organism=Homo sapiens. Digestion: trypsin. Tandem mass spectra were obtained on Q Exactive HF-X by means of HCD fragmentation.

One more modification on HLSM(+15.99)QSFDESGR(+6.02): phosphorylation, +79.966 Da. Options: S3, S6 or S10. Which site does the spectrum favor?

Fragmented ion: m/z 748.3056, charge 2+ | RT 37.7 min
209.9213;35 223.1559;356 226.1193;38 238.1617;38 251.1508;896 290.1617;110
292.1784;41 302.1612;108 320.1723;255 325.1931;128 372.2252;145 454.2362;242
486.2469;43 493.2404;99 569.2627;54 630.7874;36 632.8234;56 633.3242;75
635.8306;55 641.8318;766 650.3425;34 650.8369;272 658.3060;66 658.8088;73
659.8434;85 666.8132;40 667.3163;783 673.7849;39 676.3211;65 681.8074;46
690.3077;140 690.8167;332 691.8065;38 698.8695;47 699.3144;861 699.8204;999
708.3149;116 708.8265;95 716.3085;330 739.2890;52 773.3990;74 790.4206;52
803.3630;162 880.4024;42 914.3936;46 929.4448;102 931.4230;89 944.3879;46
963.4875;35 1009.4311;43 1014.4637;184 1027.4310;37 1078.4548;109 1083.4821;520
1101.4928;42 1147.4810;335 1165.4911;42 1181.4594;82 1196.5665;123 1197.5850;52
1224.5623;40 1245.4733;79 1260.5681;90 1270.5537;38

The site is S3, and the peptide is written HLS(+79.97)M(+15.99)QSFDESGR(+6.02). A modification at S3 accounts for y7 at 803.3630, y8 at 931.4230 and y9 at 1078.4548, whereas one at S6 does not. y3 at 325.1931, y4 at 454.2362 and y7 at 803.3630 will fit S3 but will not fit S10.

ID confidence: firm, 99%
Assignments:
  223.1559 a2
  238.1617 y2
  251.1508 b2
  320.1723 b3-98
  325.1931 y3
  454.2362 y4
  569.2627 y5
  630.7874 y11-98(2+)
  699.3144 prec-98(2+)
  699.8204 prec-98(2+) M+1
  716.3085 prec-64(2+)
  803.3630 y7
  914.3936 y8-17
  931.4230 y8
  944.3879 b8-98
  1014.4637 y9-64
  1078.4548 y9
  1147.4810 y10-98
  1181.4594 y10-64
  1260.5681 y11-98